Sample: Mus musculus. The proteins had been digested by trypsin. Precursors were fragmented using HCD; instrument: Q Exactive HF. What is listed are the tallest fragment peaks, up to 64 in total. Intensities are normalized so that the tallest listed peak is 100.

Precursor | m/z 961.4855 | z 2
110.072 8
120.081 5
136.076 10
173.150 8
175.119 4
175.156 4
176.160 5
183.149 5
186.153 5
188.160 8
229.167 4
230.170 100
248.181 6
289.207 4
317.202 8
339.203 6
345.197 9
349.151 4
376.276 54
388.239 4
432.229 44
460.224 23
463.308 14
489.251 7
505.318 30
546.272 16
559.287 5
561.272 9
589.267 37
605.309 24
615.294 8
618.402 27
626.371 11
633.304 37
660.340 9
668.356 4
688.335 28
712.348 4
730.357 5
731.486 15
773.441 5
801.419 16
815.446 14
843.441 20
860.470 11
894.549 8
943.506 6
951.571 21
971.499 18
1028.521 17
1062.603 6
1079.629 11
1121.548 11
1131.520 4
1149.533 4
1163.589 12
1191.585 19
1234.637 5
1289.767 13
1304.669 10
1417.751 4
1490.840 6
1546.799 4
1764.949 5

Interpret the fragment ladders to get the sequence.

Precursor m/z 961.4855, charge 2+, neutral mass 1920.956 Da.

The y ladder begins at 19.018 (water plus a proton) and is read from the C-terminus:
y1 376.276: +357.258 = K(+229.16)
y2 463.308: +87.032 = S
y3 626.371: +163.063 = Y
y4 773.441: +147.070 = F
y5 860.470: +87.029 = S
y7 1121.548: +261.078 = a gap, perhaps C(+57.02) + T, or M(+15.99) + N
y8 1234.637: +113.089 = L/I
Remaining mass between the last y ion and MH+: 687.33 = unidentified residues

b series from the N-terminal end, starting value H+ (1.007):
b1 345.197: +344.190 = D with the terminal +229.16
b2 460.224: +115.027 = D
b3 589.267: +129.043 = E
b4 688.335: +99.068 = V
b5 801.419: +113.084 = L/I
b? 1149.533: +348.114 = unidentified residues

So far the sequence reads (tmt)-DDEVL{261.078}SFYSK(tmt), with masses in place of the unread parts. Any L could be I.

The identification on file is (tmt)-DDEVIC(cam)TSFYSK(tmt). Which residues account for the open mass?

- C(cam)T: calculated 261.078, observed 261.078
The peptide's calculated mass is 1920.954 Da.

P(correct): 99%
Peak identities: y1 (376.276) | y2 (463.308) | y3 (626.371) | y4 (773.441) | y5 (860.470) | y7 (1121.548) | y8 (1234.637) | b1 (345.197) | b2 (460.224) | b3 (589.267) | b4 (688.335) | b5 (801.419) | b8 (1149.533) | y5-NH3 (843.441) | y6-H2O (943.506) | b8-H2O (1131.520) | a1 (317.202) | a2 (432.229) | a4 (660.340) | Imm-F (120.081) | Imm-Y (136.076) | intact tag (230.170)
Likely interfering peptide: (tmt)-SDGGSPIQGYIIEK(tmt) (2+, m/z 961.54): b3 (489.251) | y2 (505.318) | b4 (546.272) | y3 (618.402) | b5 (633.304) | b6 (730.357) | y4 (731.486) | y5 (894.549) | y6 (951.571) | b8 (971.499) | b9 (1028.521) | y7 (1079.629) | b10 (1191.585) | y9 (1289.767) | b11 (1304.669) | b12 (1417.751) | y12 (1490.840) | b13 (1546.799)